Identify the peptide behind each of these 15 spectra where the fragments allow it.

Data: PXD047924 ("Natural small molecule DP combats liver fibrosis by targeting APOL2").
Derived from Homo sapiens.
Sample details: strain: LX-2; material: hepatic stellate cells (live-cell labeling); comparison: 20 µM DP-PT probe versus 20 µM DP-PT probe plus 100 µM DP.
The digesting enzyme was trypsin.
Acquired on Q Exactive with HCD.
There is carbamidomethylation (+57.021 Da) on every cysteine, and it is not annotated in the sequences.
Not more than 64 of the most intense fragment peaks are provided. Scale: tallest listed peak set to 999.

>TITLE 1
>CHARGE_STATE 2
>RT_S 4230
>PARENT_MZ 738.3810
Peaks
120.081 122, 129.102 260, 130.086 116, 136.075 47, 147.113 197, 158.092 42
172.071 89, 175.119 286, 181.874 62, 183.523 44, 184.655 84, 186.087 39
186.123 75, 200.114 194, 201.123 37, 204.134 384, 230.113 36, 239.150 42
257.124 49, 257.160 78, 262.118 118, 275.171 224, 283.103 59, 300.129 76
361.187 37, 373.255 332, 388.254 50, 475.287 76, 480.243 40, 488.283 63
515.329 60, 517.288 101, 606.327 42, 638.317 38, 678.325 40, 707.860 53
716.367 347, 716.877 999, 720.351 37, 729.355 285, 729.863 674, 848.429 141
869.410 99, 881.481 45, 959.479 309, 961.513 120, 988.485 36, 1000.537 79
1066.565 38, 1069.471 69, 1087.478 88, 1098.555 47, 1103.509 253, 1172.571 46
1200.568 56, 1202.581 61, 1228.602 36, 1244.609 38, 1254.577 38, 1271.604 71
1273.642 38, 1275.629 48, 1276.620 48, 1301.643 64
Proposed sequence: (+43.01)-AFVRPSGTEDVVR
How sure: 65%
Lower-ranked matches: another sequence or form (prob. 35%)
Neutral mass: 1474.747 Da
Peak annotations: 175.12 y1 +R; 373.26 y3 +VV; 488.28 y4 +D; 959.48 y9; 480.24 y9^2+; 262.12 b2 +(+43.01)-AF; 361.19 b3 +V; 517.29 b4 +R; 988.49 b9; 1103.51 b10 +D; 1202.58 b11 +V; 1301.64 b12 +V; 158.09 y1-17; 257.16 y2-17; 1098.56 y10-17; 729.86 p-17^2+; 120.08 imm F

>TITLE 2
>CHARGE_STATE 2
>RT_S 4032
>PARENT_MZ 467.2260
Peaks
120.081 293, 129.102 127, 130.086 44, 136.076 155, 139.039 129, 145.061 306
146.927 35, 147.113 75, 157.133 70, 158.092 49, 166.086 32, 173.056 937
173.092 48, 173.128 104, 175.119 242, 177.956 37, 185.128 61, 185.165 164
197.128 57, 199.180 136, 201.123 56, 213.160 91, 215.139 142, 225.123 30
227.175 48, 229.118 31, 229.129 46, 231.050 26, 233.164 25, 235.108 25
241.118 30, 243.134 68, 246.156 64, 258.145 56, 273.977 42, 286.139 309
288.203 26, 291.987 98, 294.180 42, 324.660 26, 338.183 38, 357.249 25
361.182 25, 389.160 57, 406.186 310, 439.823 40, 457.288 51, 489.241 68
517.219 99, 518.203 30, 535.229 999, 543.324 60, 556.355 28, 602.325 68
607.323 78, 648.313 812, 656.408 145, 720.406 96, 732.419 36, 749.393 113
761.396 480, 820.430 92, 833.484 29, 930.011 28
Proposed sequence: (+43.01)-ELIECAR
How sure: 90%
Lower-ranked matches: none
Modified residues: carbamylation on the N-terminus
Monoisotopic mass: 932.4386 Da
Bond coverage: 6 of 6
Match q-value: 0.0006
Neutral mass: 932.437 Da
Peak annotations: 175.12 y1 +R; 246.16 y2 +A; 406.19 y3 +C; 535.23 y4 +E; 648.31 y5 +I; 324.66 y5^2+; 761.40 y6 +L; 173.06 b1 +(+43.01)-E; 286.14 b2 +L; 158.09 y1-17; 229.13 y2-17; 389.16 y3-17; 517.22 y4-18; 518.20 y4-17; 145.06 a1; 258.15 a2; 199.18 int LI-28; 215.14 int IE-28; 225.12 int IE-18; 227.18 int LI; 243.13 int IE

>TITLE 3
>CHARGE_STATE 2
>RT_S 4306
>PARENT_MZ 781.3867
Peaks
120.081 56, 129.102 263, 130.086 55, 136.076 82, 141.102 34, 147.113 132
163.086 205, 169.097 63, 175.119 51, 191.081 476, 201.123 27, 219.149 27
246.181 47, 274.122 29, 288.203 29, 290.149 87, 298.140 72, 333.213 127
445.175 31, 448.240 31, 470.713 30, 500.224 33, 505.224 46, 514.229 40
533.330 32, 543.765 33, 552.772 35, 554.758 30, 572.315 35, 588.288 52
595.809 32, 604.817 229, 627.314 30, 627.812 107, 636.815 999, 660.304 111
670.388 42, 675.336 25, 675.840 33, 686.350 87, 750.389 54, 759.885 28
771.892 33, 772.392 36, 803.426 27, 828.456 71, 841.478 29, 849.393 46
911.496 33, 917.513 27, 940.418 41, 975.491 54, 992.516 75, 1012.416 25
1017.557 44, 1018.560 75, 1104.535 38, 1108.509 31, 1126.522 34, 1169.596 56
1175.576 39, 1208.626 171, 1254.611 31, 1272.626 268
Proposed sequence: (+43.01)-FVPAEM(+15.99)GTHTVSVK
How sure: 90%
Lower-ranked matches: none
Modified residues: carbamylation on the N-terminus and oxidation on M6
Monoisotopic mass: 1560.7606 Da
Bond coverage: 11 of 13
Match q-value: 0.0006
Protein match: Filamin-A (FLNA, P21333)
Neutral mass: 1560.759 Da
Peak annotations: 147.11 y1 +K; 246.18 y2 +V; 333.21 y3 +S; 533.33 y5 +TV; 670.39 y6 +H; 828.46 y8 +GT; 975.49 y9 +M(+15.99); 1104.54 y10 +E; 552.77 y10^2+; 1175.58 y11 +A; 588.29 y11^2+; 1272.63 y12 +P; 636.82 y12^2+; 686.35 y13^2+ +V; 191.08 b1 +(+43.01)-F; 290.15 b2 +V; 129.10 y1-18; 130.09 y1-17; 911.50 y9-64; 543.77 y10-18^2+; 1208.63 y12-64; 1254.61 y12-18; 604.82 y12-64^2+; 627.81 y12-18^2+; 163.09 a1; 141.10 int PA-28; 169.10 int PA; 201.12 int TV; 298.14 int PAE; 445.18 int PAEM(+15.99); 120.08 imm F

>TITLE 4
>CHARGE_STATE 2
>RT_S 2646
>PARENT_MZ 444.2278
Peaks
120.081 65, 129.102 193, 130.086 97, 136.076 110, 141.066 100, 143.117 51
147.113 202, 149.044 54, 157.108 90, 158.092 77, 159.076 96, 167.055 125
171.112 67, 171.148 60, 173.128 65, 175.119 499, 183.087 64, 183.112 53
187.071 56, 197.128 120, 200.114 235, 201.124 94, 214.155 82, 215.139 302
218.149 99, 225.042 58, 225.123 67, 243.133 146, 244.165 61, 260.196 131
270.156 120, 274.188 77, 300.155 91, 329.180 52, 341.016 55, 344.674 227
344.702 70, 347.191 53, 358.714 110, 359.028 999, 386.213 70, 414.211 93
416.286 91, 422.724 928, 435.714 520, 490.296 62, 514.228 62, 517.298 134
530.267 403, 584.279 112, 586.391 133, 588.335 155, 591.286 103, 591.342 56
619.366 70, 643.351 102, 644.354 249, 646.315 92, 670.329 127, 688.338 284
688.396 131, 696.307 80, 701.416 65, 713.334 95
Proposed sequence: (+43.01)-RPPGFDR
How sure: 85%
Lower-ranked matches: another sequence or form (prob. 15%)
Modified residues: carbamylation on the N-terminus
Monoisotopic mass: 886.4409 Da
Bond coverage: 3 of 6
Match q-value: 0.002
Protein match: Dolichyl-diphosphooligosaccharide--protein glycosyltransferase subunit STT3A (STT3A, P46977)
Neutral mass: 886.441 Da
Peak annotations: 175.12 y1 +R; 591.29 y5; 688.34 y6 +P; 344.67 y6^2+; 200.11 b1 +(+43.01)-R; 713.33 b6; 157.11 y1-18; 158.09 y1-17; 670.33 y6-18; 696.31 b6-17; 435.71 p-17^2+; 514.23 int PPGFD; 120.08 imm F

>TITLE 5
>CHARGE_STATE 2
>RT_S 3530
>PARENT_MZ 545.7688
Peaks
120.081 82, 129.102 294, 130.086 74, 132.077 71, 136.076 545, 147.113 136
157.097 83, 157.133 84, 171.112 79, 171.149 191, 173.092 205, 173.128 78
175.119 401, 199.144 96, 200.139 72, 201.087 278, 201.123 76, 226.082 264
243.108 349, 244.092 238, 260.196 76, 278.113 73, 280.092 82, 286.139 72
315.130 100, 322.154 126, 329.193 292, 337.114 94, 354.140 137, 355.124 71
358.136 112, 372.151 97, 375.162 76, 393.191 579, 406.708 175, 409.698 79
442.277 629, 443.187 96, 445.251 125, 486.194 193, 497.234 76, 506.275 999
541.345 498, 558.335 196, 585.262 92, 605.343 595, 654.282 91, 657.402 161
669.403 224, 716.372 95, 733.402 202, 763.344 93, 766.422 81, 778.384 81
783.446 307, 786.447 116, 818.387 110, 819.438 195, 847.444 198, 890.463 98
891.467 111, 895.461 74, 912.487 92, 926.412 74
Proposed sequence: (+43.01)-AENQVLAM(+15.99)R
How sure: 90%
Lower-ranked matches: none
Modified residues: carbamylation on the N-terminus and oxidation on M8
Monoisotopic mass: 1089.5237 Da
Bond coverage: 7 of 8
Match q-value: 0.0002
Protein match: B-cell receptor-associated protein 31 (BCAP31, P51572)
Neutral mass: 1089.523 Da
Peak annotations: 175.12 y1 +R; 322.15 y2 +M(+15.99); 393.19 y3 +A; 506.28 y4 +L; 605.34 y5 +V; 733.40 y6 +Q; 847.44 y7 +N; 244.09 b2 +(+43.01)-AE; 358.14 b3 +N; 486.19 b4 +Q; 585.26 b5 +V; 329.19 y3-64; 442.28 y4-64; 541.35 y5-64; 669.40 y6-64; 716.37 y6-17; 783.45 y7-64; 912.49 y8-64; 226.08 b2-18; 354.14 int ENQ-18; 372.15 int ENQ

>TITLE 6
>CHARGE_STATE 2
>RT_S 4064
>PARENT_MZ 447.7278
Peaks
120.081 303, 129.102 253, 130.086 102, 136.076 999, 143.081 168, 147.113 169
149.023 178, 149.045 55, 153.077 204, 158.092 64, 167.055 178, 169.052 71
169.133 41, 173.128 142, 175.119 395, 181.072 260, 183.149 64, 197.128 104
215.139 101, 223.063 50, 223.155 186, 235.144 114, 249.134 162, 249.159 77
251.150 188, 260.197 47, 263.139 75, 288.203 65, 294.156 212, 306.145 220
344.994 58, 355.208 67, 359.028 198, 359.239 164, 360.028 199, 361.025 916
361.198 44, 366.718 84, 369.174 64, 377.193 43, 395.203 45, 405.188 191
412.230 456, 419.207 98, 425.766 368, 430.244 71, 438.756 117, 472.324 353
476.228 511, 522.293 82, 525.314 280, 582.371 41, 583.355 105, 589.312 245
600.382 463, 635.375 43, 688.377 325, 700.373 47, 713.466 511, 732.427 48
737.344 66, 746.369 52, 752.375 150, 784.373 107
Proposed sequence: (+43.01)-VYLGPM(+15.99)R
How sure: 75%
Lower-ranked matches: (+43.01)-VYLGP(+15.99)MR (prob. 15%)
These differ only in where the modification sits.
Protein match: Inter-alpha-trypsin inhibitor heavy chain H4 (ITIH4, Q3T052)
Neutral mass: 893.441 Da
Peak annotations for the leading candidate: 175.12 y1 +R; 419.21 y3 +PM(+15.99); 476.23 y4 +G; 589.31 y5 +L; 752.38 y6 +Y; 143.08 b1 +(+43.01)-V; 306.15 b2 +Y; 158.09 y1-17; 355.21 y3-64; 412.23 y4-64; 525.31 y5-64; 688.38 y6-64; 136.08 imm Y

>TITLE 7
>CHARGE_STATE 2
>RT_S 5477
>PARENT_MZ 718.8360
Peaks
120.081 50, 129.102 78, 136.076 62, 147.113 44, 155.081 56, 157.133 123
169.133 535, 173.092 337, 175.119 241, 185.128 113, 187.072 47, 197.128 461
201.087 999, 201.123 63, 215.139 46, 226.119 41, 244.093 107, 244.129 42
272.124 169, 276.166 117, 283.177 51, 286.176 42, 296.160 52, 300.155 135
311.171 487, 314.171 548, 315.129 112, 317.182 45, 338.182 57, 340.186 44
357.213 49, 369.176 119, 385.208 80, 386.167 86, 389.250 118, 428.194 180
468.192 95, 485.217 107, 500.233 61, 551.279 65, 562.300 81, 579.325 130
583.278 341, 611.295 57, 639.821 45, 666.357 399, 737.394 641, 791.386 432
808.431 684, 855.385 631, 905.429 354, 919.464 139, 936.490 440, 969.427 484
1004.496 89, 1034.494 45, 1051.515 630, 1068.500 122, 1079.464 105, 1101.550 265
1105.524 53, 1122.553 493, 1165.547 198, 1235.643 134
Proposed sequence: (+43.01)-DIPVNPM(+15.99)CIYR
How sure: 75%
Lower-ranked matches: (+43.01)-DIPVNP(+15.99)MCIYR (prob. 5%); another sequence or form (prob. 20%)
These differ only in where the modification sits.
Protein match: Antithrombin-III (SERPINC1, P41361)
Neutral mass: 1435.657 Da
Peak annotations for the leading candidate: 175.12 y1 +R; 338.18 y2 +Y; 611.30 y4 +CI; 855.39 y6 +PM(+15.99); 428.19 y6^2+; 969.43 y7 +N; 485.22 y7^2+; 1068.50 y8 +V; 1165.55 y9 +P; 583.28 y9^2+; 639.82 y10^2+ +I; 272.12 b2 +(+43.01)-DI; 369.18 b3 +P; 791.39 y6-64; 905.43 y7-64; 1004.50 y8-64; 1101.55 y9-64; 551.28 y9-64^2+; 244.13 a2; 311.17 int PVN; 136.08 imm Y

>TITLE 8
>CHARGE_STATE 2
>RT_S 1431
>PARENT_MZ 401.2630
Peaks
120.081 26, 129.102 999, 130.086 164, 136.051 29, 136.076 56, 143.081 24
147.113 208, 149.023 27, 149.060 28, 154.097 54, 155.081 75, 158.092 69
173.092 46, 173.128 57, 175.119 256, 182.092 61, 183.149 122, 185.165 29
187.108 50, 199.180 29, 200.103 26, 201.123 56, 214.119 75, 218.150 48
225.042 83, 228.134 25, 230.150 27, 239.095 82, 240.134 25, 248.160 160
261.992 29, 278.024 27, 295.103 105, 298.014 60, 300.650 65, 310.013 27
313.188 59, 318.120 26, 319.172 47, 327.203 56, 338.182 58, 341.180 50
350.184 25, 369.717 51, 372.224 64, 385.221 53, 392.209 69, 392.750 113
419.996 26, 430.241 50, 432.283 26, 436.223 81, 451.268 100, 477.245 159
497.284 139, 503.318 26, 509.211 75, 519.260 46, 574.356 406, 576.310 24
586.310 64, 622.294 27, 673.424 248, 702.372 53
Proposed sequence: KVAAALTK
How sure: 99%
Lower-ranked matches: none
Modified residues: none
Monoisotopic mass: 800.5120 Da
Bond coverage: 6 of 7
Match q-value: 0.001
Protein match: Hemoglobin subunit alpha (HBA, P01966)
Neutral mass: 800.511 Da
Specificity: one end was not made by the enzyme
Peak annotations: 147.11 y1 +K; 248.16 y2 +T; 432.28 y4 +AL; 503.32 y5 +A; 574.36 y6 +A; 673.42 y7 +V; 129.10 y1-18; 130.09 y1-17; 230.15 y2-18; 392.75 p-17^2+; 214.12 int AAA; 313.19 int VAAA; 327.20 int AAAL

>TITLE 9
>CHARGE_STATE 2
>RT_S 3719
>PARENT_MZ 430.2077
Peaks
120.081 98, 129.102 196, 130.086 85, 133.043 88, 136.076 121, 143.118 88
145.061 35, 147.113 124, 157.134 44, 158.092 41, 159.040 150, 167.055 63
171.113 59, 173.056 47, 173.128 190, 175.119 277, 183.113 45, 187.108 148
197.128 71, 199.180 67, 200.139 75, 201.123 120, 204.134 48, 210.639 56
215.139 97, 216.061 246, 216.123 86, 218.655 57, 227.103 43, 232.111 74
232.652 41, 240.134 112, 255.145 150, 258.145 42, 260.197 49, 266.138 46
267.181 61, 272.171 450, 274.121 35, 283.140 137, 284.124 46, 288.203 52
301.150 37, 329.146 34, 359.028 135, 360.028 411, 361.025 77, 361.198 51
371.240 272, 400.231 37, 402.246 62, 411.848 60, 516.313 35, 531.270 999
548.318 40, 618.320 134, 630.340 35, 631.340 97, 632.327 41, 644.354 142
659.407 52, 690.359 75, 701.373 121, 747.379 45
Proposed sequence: (+43.01)-DGLCVPR
How sure: 90%
Lower-ranked matches: none
Modified residues: carbamylation on the N-terminus
Monoisotopic mass: 858.4018 Da
Bond coverage: 6 of 6
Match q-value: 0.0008
Protein match: Apolipoprotein M (APOM, O95445)
Neutral mass: 858.401 Da
Peak annotations: 175.12 y1 +R; 272.17 y2 +P; 371.24 y3 +V; 531.27 y4 +C; 266.14 y4^2+; 644.35 y5 +L; 701.37 y6 +G; 159.04 b1 +(+43.01)-D; 216.06 b2 +G; 329.15 b3 +L; 158.09 y1-17; 255.15 y2-17; 301.15 a3; 143.12 int GL-28; 171.11 int GL; 197.13 int VP; 274.12 int LC; 133.04 imm C(cam)

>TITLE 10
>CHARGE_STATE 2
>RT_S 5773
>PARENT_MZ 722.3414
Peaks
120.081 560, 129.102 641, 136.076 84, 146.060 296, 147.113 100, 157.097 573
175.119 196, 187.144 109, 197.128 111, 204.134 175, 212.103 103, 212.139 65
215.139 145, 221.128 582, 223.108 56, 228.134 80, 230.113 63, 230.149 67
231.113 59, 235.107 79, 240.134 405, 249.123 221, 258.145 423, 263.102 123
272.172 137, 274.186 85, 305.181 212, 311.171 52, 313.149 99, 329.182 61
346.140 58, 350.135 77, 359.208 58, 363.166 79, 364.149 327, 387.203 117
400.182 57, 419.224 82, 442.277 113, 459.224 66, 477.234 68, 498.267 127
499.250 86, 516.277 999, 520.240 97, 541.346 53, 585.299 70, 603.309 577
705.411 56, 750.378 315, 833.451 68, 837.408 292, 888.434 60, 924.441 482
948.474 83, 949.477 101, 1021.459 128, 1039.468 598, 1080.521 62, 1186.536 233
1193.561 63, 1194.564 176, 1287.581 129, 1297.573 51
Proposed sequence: (+43.01)-LTFDSSFSPNTGK
How sure: 90%
Lower-ranked matches: none
Modified residues: carbamylation on the N-terminus
Monoisotopic mass: 1442.6678 Da
Bond coverage: 12 of 12
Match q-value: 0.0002
Protein match: Non-selective voltage-gated ion channel VDAC1 (VDAC1, P21796)
Neutral mass: 1442.668 Da
Peak annotations: 147.11 y1 +K; 204.13 y2 +G; 305.18 y3 +T; 419.22 y4 +N; 516.28 y5 +P; 603.31 y6 +S; 750.38 y7 +F; 837.41 y8 +S; 924.44 y9 +S; 1039.47 y10 +D; 1186.54 y11 +F; 1287.58 y12 +T; 157.10 b1 +(+43.01)-L; 258.15 b2 +T; 520.24 b4 +FD; 1297.57 b12; 498.27 y5-18; 499.25 y5-17; 585.30 y6-18; 1021.46 y10-18; 240.13 b2-18; 387.20 b3-18; 129.10 a1; 230.15 a2; 212.10 int PN; 221.13 int TF-28; 231.11 int TF-18; 235.11 int SF; 249.12 int TF; 263.10 int FD; 313.15 int PNT; 346.14 int TFD-18; 350.14 int FDS; 364.15 int TFD; 400.18 int SPNT; 120.08 imm F

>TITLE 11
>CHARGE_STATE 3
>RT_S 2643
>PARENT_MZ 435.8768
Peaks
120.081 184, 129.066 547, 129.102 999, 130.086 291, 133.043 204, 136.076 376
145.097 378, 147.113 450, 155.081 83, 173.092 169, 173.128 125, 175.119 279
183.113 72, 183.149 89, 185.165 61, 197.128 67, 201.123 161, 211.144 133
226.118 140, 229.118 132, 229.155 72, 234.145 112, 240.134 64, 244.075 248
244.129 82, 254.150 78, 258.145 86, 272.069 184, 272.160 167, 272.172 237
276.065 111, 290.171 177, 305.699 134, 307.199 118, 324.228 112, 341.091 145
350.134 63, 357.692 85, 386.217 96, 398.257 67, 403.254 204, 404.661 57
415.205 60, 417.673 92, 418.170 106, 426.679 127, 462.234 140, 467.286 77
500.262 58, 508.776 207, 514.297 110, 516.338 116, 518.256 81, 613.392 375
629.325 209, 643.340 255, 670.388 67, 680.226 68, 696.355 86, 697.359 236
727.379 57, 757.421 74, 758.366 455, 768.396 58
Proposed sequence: ECCDKPLLE(+14.02)K
How sure: 90%
Lower-ranked matches: none
Modified residues: methylation on E9
Monoisotopic mass: 1304.6105 Da
Bond coverage: 6 of 9
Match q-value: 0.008
Protein match: Albumin (ALB, P02769)
Neutral mass: 1304.609 Da
Peak annotations: 147.11 y1 +K; 290.17 y2 +E(+14.02); 403.25 y3 +L; 516.34 y4 +L; 613.39 y5 +P; 307.20 y5^2+; 508.78 y8^2+ +CDK; 129.10 y1-18; 130.09 y1-17; 272.16 y2-18; 500.26 y8-17^2+; 272.07 b2-18; 324.23 int PLL; 467.29 int PLLE(+14.02); 133.04 imm C(cam)

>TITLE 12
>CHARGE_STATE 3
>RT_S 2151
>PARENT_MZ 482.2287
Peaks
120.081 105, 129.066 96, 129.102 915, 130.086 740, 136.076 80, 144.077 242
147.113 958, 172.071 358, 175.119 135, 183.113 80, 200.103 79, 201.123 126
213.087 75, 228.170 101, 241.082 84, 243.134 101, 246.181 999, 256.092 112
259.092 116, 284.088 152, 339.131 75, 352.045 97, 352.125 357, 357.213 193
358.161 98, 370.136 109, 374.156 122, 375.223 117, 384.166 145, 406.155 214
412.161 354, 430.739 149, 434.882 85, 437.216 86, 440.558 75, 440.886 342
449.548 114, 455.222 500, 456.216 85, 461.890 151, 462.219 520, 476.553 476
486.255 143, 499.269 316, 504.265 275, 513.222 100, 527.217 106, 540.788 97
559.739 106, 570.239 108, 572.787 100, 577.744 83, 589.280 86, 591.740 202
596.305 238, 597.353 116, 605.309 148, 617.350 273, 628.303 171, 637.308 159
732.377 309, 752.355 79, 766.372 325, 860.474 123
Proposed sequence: (+43.01)-QEM(+15.99)HKDLEEVK
How sure: 80%
Lower-ranked matches: another sequence or form (prob. 20%)
Neutral mass: 1443.664 Da
Peak annotations: 147.11 y1 +K; 246.18 y2 +V; 375.22 y3 +E; 504.27 y4 +E; 617.35 y5 +L; 732.38 y6 +D; 860.47 y7 +K; 430.74 y7^2+; 499.27 y8^2+ +H; 572.79 y9^2+ +M(+15.99); 637.31 y10^2+ +E; 172.07 b1 +(+43.01)-Q; 129.10 y1-18; 130.09 y1-17; 228.17 y2-18; 357.21 y3-18; 486.26 y4-18; 540.79 y9-64^2+; 605.31 y10-64^2+; 628.30 y10-18^2+; 284.09 b2-17; 406.16 b6-17^2+; 527.22 b8-17^2+; 591.74 b9-17^2+; 144.08 a1; 476.55 p-17^3+; 241.08 int EE-18; 243.13 int LE; 259.09 int EE; 358.16 int DLE

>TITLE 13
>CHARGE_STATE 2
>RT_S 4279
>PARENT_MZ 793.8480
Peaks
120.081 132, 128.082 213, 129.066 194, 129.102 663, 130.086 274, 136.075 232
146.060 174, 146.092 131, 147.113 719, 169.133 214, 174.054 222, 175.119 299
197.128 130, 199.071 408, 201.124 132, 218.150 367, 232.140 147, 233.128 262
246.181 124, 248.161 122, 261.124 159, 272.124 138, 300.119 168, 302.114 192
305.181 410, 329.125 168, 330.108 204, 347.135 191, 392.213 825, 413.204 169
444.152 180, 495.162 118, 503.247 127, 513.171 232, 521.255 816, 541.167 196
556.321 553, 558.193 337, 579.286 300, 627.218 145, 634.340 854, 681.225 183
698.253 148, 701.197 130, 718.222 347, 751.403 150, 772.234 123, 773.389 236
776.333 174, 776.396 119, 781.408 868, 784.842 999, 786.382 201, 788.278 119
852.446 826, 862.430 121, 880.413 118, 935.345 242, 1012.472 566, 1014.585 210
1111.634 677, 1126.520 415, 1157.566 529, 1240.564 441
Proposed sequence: QW(+31.99)NNCAFLESSAK
How sure: 90%
Lower-ranked matches: none
Modified residues: dioxidation on W2
Monoisotopic mass: 1585.6831 Da
Bond coverage: 11 of 12
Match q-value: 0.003
Neutral mass: 1585.681 Da
Peak annotations: 147.11 y1 +K; 218.15 y2 +A; 305.18 y3 +S; 392.21 y4 +S; 521.26 y5 +E; 634.34 y6 +L; 781.41 y7 +F; 852.45 y8 +A; 1012.47 y9 +C; 1126.52 y10 +N; 1240.56 y11 +N; 347.14 b2 +QW(+31.99); 129.10 y1-18; 130.09 y1-17; 201.12 y2-17; 503.25 y5-18; 329.13 b2-18; 330.11 b2-17; 444.15 b3-17; 558.19 b4-17; 718.22 b5-17; 788.28 b6-18; 935.35 b7-18; 784.84 p-18^2+; 120.08 imm F

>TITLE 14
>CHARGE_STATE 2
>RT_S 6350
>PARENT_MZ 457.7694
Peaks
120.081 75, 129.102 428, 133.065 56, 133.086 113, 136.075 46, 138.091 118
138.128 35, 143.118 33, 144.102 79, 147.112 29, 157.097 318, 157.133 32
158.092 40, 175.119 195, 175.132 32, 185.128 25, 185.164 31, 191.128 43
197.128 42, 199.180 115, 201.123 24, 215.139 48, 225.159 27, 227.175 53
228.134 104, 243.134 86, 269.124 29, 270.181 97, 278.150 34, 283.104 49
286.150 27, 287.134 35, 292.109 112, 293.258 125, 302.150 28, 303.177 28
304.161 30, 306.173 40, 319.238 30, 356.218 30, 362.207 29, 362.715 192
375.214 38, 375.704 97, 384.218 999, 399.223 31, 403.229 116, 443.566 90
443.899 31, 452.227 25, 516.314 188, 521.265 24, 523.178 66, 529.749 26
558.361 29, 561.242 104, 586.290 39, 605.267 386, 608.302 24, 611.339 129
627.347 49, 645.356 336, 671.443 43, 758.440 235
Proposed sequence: (+43.01)-LLEIVER
How sure: 90%
Lower-ranked matches: none
Modified residues: carbamylation on the N-terminus
Monoisotopic mass: 913.5233 Da
Bond coverage: 6 of 6
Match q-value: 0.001
Protein match: Twinfilin-1 (TWF1, Q12792)
Neutral mass: 913.524 Da
Peak annotations: 175.12 y1 +R; 304.16 y2 +E; 403.23 y3 +V; 516.31 y4 +I; 645.36 y5 +E; 758.44 y6 +L; 157.10 b1 +(+43.01)-L; 270.18 b2 +L; 399.22 b3 +E; 158.09 y1-17; 286.15 y2-18; 287.13 y2-17; 627.35 y5-18; 129.10 a1; 356.22 int LEI

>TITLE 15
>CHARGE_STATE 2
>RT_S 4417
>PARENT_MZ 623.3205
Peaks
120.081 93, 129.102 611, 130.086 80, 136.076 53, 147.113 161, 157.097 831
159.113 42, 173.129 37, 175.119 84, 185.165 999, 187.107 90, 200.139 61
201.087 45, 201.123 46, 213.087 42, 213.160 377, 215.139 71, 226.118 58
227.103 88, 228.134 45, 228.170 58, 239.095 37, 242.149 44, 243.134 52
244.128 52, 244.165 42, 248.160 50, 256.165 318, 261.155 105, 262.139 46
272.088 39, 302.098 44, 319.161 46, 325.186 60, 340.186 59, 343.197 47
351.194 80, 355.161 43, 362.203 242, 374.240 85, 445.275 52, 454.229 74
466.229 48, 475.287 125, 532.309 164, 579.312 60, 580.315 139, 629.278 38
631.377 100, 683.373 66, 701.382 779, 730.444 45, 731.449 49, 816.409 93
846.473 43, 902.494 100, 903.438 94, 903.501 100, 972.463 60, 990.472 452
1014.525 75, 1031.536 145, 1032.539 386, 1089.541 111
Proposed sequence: (+43.01)-LVSSDPEINTK
How sure: 85%
Lower-ranked matches: another sequence or form (prob. 15%)
Modified residues: carbamylation on the N-terminus
Monoisotopic mass: 1244.6248 Da
Bond coverage: 9 of 10
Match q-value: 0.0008
Protein match: Nuclear migration protein nudC (NUDC, Q9Y266)
Neutral mass: 1244.626 Da
Peak annotations: 147.11 y1 +K; 248.16 y2 +T; 362.20 y3 +N; 475.29 y4 +I; 701.38 y6 +PE; 351.19 y6^2+; 816.41 y7 +D; 903.44 y8 +S; 990.47 y9 +S; 1089.54 y10 +V; 157.10 b1 +(+43.01)-L; 256.17 b2 +V; 343.20 b3 +S; 130.09 y1-17; 683.37 y6-18; 972.46 y9-18; 325.19 b3-18; 129.10 a1; 228.17 a2; 159.11 int VS-28; 187.11 int VS; 200.14 int IN-28; 213.09 int DP; 215.14 int EI-28; 227.10 int PE; 228.13 int IN; 243.13 int EI; 340.19 int PEI; 454.23 int PEIN